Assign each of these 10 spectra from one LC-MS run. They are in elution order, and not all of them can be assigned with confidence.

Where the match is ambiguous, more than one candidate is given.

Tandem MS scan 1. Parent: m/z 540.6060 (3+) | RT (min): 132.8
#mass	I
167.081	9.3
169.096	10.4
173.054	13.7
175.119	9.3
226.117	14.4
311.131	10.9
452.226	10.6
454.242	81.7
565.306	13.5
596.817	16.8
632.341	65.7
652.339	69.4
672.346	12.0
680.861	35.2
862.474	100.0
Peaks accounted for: y1 at 175.119 | y3 at 452.226 | y4 at 565.306 | y5 at 652.339 | y7 at 862.474 | y10++ at 596.817 | y11++ at 632.341 | y12++ at 680.861 | y12+++ at 454.242 | b2 at 173.054 | y12-NH3++ at 672.346 | int(PA) at 169.096
Hits:
#1 GDSPAS[Formyl]SKPISINYR, probability 0.45
#2 GDSPASS[Formyl]KPISINYR, probability 0.45

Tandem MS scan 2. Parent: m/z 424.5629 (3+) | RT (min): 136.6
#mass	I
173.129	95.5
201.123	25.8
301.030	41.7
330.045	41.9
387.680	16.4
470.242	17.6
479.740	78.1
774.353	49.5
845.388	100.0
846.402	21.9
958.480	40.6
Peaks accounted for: y6 at 774.353 | y6++ at 387.680 | y7 at 845.388 | y8 at 958.480 | y8++ at 479.740 | b2 at 201.123 | a2 at 173.129
Hits:
#1 LSIIATD[Dehydrated]HTYR, probability 0.15
#2 LSIIAT[Dehydrated]DHTYR, probability 0.10
#3 LSIIATDHT[Dehydrated]YR, probability 0.10
#4 none of these, probability 0.65

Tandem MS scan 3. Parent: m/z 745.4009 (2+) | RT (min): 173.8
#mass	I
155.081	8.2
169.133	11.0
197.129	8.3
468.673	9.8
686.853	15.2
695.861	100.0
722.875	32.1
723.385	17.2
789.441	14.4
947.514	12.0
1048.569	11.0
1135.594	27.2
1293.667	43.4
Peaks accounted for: y7 at 789.441 | y9 at 947.514 | y10 at 1048.569 | y11 at 1135.594 | y13 at 1293.667 | y14++ at 695.861 | b2 at 197.129 | y14-H2O++ at 686.853 | a2 at 169.133 | int(PG) at 155.081
Hits:
#1 VPGTSTSAT[Formyl]LTGLTR, probability 0.10
#2 VPGTSTSATLT[Formyl]GLTR, probability 0.10
#3 VPGTSTSATLTGLT[Formyl]R, probability 0.10
#4 none of these, probability 0.70

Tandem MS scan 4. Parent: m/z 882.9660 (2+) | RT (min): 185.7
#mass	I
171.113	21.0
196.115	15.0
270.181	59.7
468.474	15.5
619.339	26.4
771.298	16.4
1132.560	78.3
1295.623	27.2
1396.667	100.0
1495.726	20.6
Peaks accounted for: y5 at 619.339 | y9 at 1132.560 | y10 at 1295.623 | y11 at 1396.667 | y12 at 1495.726 | b2 at 171.113 | b3 at 270.181
Hits:
#1 VAVVTYNNE[Carbamidomethyl]VTTEIR, probability 0.35
#2 none of these, probability 0.65

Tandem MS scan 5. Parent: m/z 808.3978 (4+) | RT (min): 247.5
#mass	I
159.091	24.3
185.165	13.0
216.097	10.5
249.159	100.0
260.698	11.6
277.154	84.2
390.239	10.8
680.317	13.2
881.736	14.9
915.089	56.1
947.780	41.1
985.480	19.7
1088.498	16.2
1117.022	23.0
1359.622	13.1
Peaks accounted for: y13 at 1359.622 | y13++ at 680.317 | y20++ at 1117.022 | y24+++ at 881.736 | y26+++ at 947.780 | y27+++ at 985.480 | b2 at 277.154 | b3 at 390.239 | a2 at 249.159
Hits:
#1 YLIVVTDGHPLE[Carbamidomethyl]GYKEPC[Carbamidomethyl]GGLEDAVNEAK, probability 0.15
#2 YLIVVTDGHPLEGYKE[Carbamidomethyl]PC[Carbamidomethyl]GGLEDAVNEAK, probability 0.15
#3 none of these, probability 0.70

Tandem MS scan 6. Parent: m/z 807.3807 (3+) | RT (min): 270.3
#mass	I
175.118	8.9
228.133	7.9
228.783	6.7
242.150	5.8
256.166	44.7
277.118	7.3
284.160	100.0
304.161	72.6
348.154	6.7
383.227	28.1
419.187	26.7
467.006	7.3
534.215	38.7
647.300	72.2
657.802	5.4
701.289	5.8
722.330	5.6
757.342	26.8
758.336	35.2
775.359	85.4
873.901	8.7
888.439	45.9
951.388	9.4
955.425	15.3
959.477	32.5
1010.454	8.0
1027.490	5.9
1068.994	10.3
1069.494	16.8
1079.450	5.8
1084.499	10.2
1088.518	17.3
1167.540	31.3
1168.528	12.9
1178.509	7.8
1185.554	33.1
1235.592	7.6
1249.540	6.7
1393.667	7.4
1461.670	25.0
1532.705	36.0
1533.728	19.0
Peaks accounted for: y1 at 175.118 | y2 at 304.161 | y3 at 419.187 | y4 at 534.215 | y5 at 647.300 | y6 at 775.359 | y7 at 888.439 | y8 at 959.477 | y9 at 1088.518 | y10 at 1235.592 | y12 at 1393.667 | y15++ at 873.901 | y16++ at 955.425 | y18++ at 1068.994 | b3 at 284.160 | b4 at 383.227 | b9 at 1027.490 | b10 at 1084.499 | b11 at 1185.554 | b13 at 1461.670 | b14 at 1532.705 | y6-H2O at 757.342 | y6-NH3 at 758.336 | b9-NH3 at 1010.454 | b11-H2O at 1167.540 | b11-NH3 at 1168.528 | b12-H2O++ at 657.802 | b13-H2O++ at 722.330 | a3 at 256.166 | int(VQ) at 228.133 | int(IQ) at 242.150 | int(FE) at 277.118 | int(FEA) at 348.154 | y18++ 13C at 1069.494
Hits:
#1 [Formyl]-VGVVQYSHEGTFEAIQLDDER, probability 0.85
#2 none of these, probability 0.15

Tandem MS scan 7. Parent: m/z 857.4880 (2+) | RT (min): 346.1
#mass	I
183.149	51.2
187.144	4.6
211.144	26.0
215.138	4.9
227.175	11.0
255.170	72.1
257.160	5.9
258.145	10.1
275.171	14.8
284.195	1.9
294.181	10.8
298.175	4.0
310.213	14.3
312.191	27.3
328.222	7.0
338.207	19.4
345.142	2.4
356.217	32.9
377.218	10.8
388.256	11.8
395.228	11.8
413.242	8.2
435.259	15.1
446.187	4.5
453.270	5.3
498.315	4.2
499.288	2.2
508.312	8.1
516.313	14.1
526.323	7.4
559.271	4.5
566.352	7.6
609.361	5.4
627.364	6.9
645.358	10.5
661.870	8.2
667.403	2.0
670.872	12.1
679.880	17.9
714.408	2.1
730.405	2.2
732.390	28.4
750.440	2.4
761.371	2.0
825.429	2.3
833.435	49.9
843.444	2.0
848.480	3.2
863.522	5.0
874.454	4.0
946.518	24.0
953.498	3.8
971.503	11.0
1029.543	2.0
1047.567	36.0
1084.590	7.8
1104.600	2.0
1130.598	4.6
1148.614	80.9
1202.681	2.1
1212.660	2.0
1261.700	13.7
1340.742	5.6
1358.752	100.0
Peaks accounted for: y2 at 275.171 | y3 at 388.256 | y4 at 516.313 | y5 at 645.358 | y6 at 732.390 | y7 at 833.435 | y8 at 946.518 | y9 at 1047.567 | y10 at 1148.614 | y11 at 1261.700 | y12 at 1358.752 | y12++ at 679.880 | y13++ at 730.405 | b2 at 255.170 | b3 at 356.217 | b4 at 453.270 | b5 at 566.352 | b6 at 667.403 | y2-H2O at 257.160 | y2-NH3 at 258.145 | y4-NH3 at 499.288 | y10-H2O at 1130.598 | y12-H2O at 1340.742 | y12-H2O++ at 670.872 | b3-H2O at 338.207 | b4-H2O at 435.259 | b7-H2O at 750.440 | b8-H2O at 863.522 | a2 at 227.175 | a3 at 328.222 | parent-H2O++ at 848.480 | int(PI-CO) at 183.149 | int(LT-CO) at 187.144 | int(PI) at 211.144 | int(LT) at 215.138 | int(LTP-H2O) at 294.181 | int(LTP) at 312.191 | int(SEQ) at 345.142 | int(TPIT) at 413.242 | int(TSEQ) at 446.187 | int(PITTL) at 526.323
Hits:
#1 [Formyl]-LLTPITTLTSEQIQK, probability 0.85
#2 none of these, probability 0.15

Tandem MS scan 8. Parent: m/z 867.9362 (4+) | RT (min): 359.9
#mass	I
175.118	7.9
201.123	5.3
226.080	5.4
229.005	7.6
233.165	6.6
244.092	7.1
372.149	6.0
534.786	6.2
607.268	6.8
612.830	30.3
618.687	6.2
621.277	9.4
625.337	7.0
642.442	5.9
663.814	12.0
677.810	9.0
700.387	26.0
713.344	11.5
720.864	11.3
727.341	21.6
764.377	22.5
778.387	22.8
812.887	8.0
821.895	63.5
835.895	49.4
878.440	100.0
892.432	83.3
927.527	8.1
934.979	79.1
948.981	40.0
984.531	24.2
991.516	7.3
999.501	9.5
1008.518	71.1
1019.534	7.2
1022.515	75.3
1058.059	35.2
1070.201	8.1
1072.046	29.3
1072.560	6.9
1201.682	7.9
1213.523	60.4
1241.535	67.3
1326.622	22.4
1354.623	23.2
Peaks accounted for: y1 at 175.118 | y6 at 700.387 | y9++ at 534.786 | y11++ at 612.830 | y13++ at 720.864 | y14++ at 778.387 | y15++ at 835.895 | y16++ at 892.432 | y17++ at 948.981 | y18++ at 1022.515 | y19++ at 1072.046 | y30+++ at 1070.201 | b6 at 625.337 | b12 at 1213.523 | b13 at 1326.622
Hits:
#1 YPPPAVESDAADIVFLIDS[Formyl]SEGVRPDGFAHIR, probability 0.25
#2 YPPPAVESDAADIVFLIDSS[Formyl]EGVRPDGFAHIR, probability 0.10
#3 none of these, probability 0.65

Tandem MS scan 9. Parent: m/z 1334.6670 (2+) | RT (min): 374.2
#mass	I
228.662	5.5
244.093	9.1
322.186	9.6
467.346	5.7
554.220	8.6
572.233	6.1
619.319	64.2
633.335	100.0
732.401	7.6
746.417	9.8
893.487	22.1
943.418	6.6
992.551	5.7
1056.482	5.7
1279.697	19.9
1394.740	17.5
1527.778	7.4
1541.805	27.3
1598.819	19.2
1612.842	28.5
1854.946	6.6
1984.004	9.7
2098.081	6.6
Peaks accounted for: y2 at 322.186 | y5 at 633.335 | y6 at 746.417 | y7 at 893.487 | y8 at 992.551 | y11 at 1279.697 | y12 at 1394.740 | y13 at 1541.805 | y14 at 1612.842 | y16 at 1854.946 | y17 at 1984.004 | b3 at 244.093 | b6 at 572.233 | b9 at 943.418 | b10 at 1056.482 | b6-H2O at 554.220
Hits:
#1 GADQAELEEIAFDSSLVFIPAE[Methyl]FR, probability 0.85
#2 none of these, probability 0.15

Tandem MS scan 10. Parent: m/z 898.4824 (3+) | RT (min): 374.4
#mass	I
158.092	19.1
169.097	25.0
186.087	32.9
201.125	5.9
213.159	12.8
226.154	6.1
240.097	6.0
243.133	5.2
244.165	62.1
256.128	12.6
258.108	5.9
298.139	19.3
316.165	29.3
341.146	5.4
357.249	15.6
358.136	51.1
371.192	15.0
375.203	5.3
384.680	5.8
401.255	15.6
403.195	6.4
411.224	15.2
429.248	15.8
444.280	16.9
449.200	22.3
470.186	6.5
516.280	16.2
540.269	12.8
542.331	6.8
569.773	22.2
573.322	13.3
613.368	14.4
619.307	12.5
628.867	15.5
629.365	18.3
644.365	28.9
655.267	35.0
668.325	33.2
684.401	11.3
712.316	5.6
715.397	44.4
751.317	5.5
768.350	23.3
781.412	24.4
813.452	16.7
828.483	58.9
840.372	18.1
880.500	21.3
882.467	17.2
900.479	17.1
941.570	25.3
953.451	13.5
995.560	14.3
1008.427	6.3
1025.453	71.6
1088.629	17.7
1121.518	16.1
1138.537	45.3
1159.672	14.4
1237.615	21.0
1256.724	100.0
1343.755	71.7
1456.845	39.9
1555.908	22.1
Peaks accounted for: y2 at 244.165 | y3 at 357.249 | y4 at 444.280 | y5 at 573.322 | y6 at 644.365 | y7 at 715.397 | y8 at 828.483 | y9 at 941.570 | y10 at 1088.629 | y11 at 1159.672 | y12 at 1256.724 | y12++ at 628.867 | y13 at 1343.755 | y14 at 1456.845 | y15 at 1555.908 | b2 at 186.087 | b3 at 358.136 | b6 at 655.267 | b7 at 768.350 | b9 at 1025.453 | b10 at 1138.537 | b11 at 1237.615 | y2-H2O at 226.154 | b9-NH3 at 1008.427 | b10-NH3 at 1121.518 | a2 at 158.092 | int(PA) at 169.097 | int(LS) at 201.125 | int(IV) at 213.159 | int(EQ-H2O) at 240.097 | int(EL) at 243.133 | int(SPA) at 256.128 | int(EQ) at 258.108 | int(PAE) at 298.139 | int(PAF) at 316.165 | int(AD[Carbamidomethyl]P) at 341.146 | int(LEQ) at 371.192 | int(SPAF) at 403.195 | int(PAEL) at 411.224 | int(PAFI) at 429.248 | int(D[Carbamidomethyl]PAE) at 470.186 | int(PAELE) at 540.269 | int(PAFIL) at 542.331 | int(PAFILA) at 613.368 | int(PAELEQ) at 668.325 | y12++ 13C at 629.365
Hits:
#1 NAD[Carbamidomethyl]PAELEQIVLSPAFILAAESLPK, probability 0.90

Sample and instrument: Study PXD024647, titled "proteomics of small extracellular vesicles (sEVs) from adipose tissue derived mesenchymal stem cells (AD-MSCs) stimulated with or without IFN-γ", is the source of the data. Taxon: Homo sapiens. The sample: strain: adipose tissue-derived mesenchymal stem cells (passage 4); material: small extracellular vesicles from culture supernatant; treatment: none (control); medium: serum-free advanced DMEM with GlutaMAX; time: 48 h conditioning; extract: ultracentrifugation-enriched small extracellular vesicles, tryptic digest. Proteins were digested with trypsin. The spectra were recorded on Q Exactive HF.